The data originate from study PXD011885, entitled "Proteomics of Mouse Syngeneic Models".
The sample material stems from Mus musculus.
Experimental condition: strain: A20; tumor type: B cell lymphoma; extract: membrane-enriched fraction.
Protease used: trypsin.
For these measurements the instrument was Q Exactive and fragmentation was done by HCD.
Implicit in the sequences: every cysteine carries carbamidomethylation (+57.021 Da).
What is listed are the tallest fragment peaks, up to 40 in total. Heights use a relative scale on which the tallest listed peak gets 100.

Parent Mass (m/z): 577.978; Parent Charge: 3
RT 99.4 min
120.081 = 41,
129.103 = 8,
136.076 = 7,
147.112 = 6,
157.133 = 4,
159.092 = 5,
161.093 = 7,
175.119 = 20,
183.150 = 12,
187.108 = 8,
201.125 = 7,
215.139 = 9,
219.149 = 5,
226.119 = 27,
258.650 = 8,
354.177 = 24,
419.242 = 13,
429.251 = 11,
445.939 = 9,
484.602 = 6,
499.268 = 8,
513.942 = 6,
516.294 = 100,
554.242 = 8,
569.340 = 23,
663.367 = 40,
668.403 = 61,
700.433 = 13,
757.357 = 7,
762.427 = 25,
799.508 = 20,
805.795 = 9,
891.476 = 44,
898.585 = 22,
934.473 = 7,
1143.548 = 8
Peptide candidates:
#1 VSSTPQQIEVFPPFR [very strong]
Bond coverage: 7 of 14
From protein: Nuclear pore membrane glycoprotein 210 (Nup210, Q9QY81)
Species: Mus musculus
Precursor neutral mass: 1730.912 Da
What each peak is: 175.119 y1 | 419.242 y3 | 516.294 y4 | 258.650 y4^2 | 663.367 y5 | 762.427 y6 | 891.476 y7 | 187.108 b2 | 499.268 y4-NH3 | 226.119 int. PQ | 354.177 int. PQQ | 120.081 imm(F)